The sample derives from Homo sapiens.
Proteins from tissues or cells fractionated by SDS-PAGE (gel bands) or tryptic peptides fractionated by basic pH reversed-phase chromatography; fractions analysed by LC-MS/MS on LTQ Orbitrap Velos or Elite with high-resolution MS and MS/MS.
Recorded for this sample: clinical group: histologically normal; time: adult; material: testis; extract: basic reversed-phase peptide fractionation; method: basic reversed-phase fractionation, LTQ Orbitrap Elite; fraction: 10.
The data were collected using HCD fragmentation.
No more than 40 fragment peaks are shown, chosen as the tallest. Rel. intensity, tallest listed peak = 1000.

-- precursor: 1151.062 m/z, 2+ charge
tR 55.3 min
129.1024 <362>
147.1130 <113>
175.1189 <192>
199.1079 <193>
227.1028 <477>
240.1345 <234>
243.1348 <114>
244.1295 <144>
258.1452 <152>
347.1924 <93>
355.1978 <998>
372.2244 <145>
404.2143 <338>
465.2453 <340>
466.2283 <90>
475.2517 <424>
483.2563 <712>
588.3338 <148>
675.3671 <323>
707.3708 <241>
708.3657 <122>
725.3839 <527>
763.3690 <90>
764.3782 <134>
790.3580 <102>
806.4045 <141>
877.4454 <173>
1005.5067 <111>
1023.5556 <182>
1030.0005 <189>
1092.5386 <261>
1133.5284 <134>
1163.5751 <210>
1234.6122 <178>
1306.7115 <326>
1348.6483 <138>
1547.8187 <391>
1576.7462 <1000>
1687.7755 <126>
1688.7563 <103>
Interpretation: LEPEKQPMNAASGAAMSLAGAEK
Confidence: 0.99
Chemical formula: C96H161N27O34S2
Monoisotopic mass: 2300.1141 Da
Intensity explained: 74%
Backbone bonds with an ion: 15 of 22
Protein's organism: Homo sapiens
Measured neutral mass: 2300.109 Da
Order not shown by the fragments: L1-E2, P3-Q6, P7-M8, G13-A14, A21-E22
Marked peaks:
129.1024 <362> [y1-H2O]
147.1130 <113> [y1]
175.1189 <192> [unknown]
199.1079 <193> [internal-EP-CO]
227.1028 <477> [internal-EP]
240.1345 <234> [unknown]
243.1348 <114> [b2]
244.1295 <144> [unknown]
258.1452 <152> [y2-H2O]
347.1924 <93> [y3]
355.1978 <998> [internal-PEK]
372.2244 <145> [unknown]
404.2143 <338> [y4]
465.2453 <340> [unknown]
466.2283 <90> [unknown]
475.2517 <424> [y5]
483.2563 <712> [internal-PEKQ]
588.3338 <148> [y6]
675.3671 <323> [y7]
707.3708 <241> [b6-H2O]
708.3657 <122> [unknown]
725.3839 <527> [b6]
763.3690 <90> [unknown]
764.3782 <134> [unknown]
790.3580 <102> [unknown]
806.4045 <141> [y8]
877.4454 <173> [y9]
1005.5067 <111> [y11]
1023.5556 <182> [unknown]
1030.0005 <189> [y21^2]
1092.5386 <261> [y12]
1133.5284 <134> [unknown]
1163.5751 <210> [y13]
1234.6122 <178> [y14]
1306.7115 <326> [unknown]
1348.6483 <138> [y15]
1547.8187 <391> [unknown]
1576.7462 <1000> [y17]
1687.7755 <126> [y18-NH3]
1688.7563 <103> [unknown]